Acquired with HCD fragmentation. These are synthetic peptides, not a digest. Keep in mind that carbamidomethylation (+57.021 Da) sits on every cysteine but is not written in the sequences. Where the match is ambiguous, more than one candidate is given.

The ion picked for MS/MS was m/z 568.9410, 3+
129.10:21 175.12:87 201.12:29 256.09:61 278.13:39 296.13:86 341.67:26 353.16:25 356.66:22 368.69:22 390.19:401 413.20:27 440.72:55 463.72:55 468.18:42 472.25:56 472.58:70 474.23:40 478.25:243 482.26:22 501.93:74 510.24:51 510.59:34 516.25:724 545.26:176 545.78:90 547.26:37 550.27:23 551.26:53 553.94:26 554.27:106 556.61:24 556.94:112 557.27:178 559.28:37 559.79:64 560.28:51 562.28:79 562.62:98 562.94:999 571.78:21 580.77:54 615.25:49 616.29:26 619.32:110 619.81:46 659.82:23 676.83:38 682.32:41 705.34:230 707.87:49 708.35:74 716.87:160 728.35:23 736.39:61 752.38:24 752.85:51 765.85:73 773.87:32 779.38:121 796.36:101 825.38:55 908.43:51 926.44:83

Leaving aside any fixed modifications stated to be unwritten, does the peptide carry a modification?
No, none to report.

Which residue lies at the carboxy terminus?
It is arginine (R).

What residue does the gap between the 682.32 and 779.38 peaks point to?
Gap of 97.06 observed, consistent with residue mass 97.05 for proline (P).

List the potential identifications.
{"ASHGDFPLTPHASPDR": "99%"}

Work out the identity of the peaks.
p-H2O³⁺ (562.94); y14³⁺ (516.25); y7²⁺ (390.19); y13²⁺ (705.34); y5 (545.26); y7 (779.38); y11²⁺ (619.32); y10²⁺ (545.78); y1 (175.12); b3 (296.13); b9 (926.44); b15²⁺ (765.85); b9²⁺ (463.72); y8²⁺ (440.72); b8 (825.38); b11²⁺ (580.77); b9-H2O (908.43); b6 (615.25); b5 (468.18); y6 (682.32); y4 (474.23); b3-H2O (278.13); y12²⁺ (676.83); y14²⁺ (773.87); b8²⁺ (413.20); y6²⁺ (341.67); b12²⁺ (616.29); b4 (353.16); b13²⁺ (659.82); b7²⁺ (356.66); b11-H2O²⁺ (571.78)